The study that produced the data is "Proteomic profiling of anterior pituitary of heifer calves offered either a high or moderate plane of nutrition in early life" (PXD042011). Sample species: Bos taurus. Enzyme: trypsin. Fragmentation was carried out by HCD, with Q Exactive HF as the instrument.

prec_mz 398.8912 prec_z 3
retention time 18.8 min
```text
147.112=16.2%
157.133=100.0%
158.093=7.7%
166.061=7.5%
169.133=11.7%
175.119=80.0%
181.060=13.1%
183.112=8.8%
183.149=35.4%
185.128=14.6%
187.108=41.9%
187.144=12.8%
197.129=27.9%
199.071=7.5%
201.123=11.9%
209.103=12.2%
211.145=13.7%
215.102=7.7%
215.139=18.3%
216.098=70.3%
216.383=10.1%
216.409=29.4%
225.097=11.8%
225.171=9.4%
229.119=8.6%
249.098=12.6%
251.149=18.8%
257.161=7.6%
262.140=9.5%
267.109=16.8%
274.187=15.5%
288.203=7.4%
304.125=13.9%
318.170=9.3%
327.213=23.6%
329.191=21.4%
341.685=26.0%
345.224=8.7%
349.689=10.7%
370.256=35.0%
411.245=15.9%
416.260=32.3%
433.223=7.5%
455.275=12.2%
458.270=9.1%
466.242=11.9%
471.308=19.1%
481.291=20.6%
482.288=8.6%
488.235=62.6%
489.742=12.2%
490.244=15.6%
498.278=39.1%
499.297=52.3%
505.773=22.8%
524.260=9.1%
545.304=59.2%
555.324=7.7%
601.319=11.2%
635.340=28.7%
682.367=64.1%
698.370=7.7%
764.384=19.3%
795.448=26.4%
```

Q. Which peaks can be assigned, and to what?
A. y1+ +R (175.119) | y2+ +V (274.187) | y3+ +A (345.224) | y4+ +A (416.260) | y5+ +E (545.304) | y6+ +H (682.367) | y6++ (341.685) | y7+ +I (795.448) | y9++ +SQ (505.773) | b2+ +AL (185.128) | y1-NH3+ (158.093) | y2-NH3+ (257.161) | y3-H2O+ (327.213) | a2+ (157.133) | SQIH internal (466.242)

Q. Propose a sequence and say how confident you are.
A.
1) ALSQIHEAAVR - 0.99